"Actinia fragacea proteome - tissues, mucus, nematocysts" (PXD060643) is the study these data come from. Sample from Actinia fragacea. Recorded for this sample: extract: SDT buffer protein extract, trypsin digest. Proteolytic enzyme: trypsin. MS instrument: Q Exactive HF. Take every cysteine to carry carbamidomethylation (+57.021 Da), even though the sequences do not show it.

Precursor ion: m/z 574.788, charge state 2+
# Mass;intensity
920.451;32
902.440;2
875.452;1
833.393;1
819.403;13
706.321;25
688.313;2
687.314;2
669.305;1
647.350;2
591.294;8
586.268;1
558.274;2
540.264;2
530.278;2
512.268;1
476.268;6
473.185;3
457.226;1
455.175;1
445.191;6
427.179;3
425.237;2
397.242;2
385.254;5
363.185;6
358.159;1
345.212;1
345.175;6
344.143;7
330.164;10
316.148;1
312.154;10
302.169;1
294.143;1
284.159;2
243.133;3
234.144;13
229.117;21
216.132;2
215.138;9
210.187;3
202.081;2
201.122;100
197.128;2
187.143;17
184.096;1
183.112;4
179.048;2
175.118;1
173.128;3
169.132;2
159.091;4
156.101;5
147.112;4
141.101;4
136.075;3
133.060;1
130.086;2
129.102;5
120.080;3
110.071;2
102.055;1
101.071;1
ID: DITLDDLESK, probability 99%
Molecular formula: C48H81N11O21 | Share of listed intensity explained: 83% | Bond coverage: 8 of 9 | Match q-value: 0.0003 | Protein: NADH dehydrogenase [ubiquinone] 1 alpha subcomplex subunit 8 (LOC116296624, A0A6P8HVU3) | Location: 7-16 | Observed mass: 1147.561 Da
Ion assignments: 102.06 [immonium E], 129.10 [y1-H2O], 130.09 [y1-NH3], 147.11 [y1], 187.14 [internal IT-CO], 197.13 [internal IT-H2O], 201.12 [a2], 215.14 [internal IT], 216.13 [y2-H2O], 229.12 [b2], 234.14 [y2], 243.13 [internal LE], 302.17 [a3], 312.15 [b3-H2O], 330.16 [b3], 344.14 [internal LDD], 345.18 [y3-H2O], 358.16 [internal DLE], 363.19 [y3], 425.24 [b4-H2O], 445.19 [internal TLDD], 457.23 [internal LDDL], 473.19 [internal DDLE], 476.27 [y4], 530.28 [a5], 540.26 [b5-H2O], 558.27 [b5], 591.29 [y5], 688.31 [y6-H2O], 706.32 [y6], 819.40 [y7], 902.44 [y8-H2O], 920.45 [y8]